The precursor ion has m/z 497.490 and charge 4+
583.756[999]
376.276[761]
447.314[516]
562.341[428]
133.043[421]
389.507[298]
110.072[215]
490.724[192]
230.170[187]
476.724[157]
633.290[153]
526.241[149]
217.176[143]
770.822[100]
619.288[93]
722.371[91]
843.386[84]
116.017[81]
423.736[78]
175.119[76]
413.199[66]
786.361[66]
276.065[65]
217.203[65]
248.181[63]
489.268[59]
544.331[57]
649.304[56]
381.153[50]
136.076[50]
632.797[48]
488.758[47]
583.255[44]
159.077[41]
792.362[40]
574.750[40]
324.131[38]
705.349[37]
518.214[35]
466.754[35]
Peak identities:
ion	m/z
y1 +K[TMT6plex]	376.276
y2 +A	447.314
y3 +D	562.341
y4 +C[Carbamidomethyl]	722.371
b2 +[TMT6plex]-C[Carbamidomethyl]V	489.268
b3 +C[Carbamidomethyl]	649.304
b4 +H	786.361
b5 +G	843.386
b6++ +H	490.724
b7++ +A	526.241
b8++ +D	583.756
b8+++	389.507
b9++ +V	633.290
b11++ +C[Carbamidomethyl]D	770.822
y3-H2O	544.331
y4-NH3	705.349
b8-H2O++	574.750
int(C[Carbamidomethyl]D)	276.065
int(HAD)	324.131
int(GHAD)	381.153
Imm-H	110.072
Imm-C(cam)	133.043
tag ion	230.170
Top candidate: [TMT6plex]-C[Carbamidomethyl]VC[Carbamidomethyl]HGHADVC[Carbamidomethyl]DAK[TMT6plex] (confidence 99%)
Intensity explained: 81%
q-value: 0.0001
Precursor neutral mass: 1985.931 Da
Residues whose order the peaks leave open: C1-V2

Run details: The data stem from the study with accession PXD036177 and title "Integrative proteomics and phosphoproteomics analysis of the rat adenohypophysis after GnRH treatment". The sample was obtained from Rattus norvegicus. The sample: material: adenohypophysis; multiplexed conditions: negative control and GnRH (gonadorelin) treated. The peptides result from digestion with trypsin. Data were collected with HCD fragmentation on Q Exactive HF.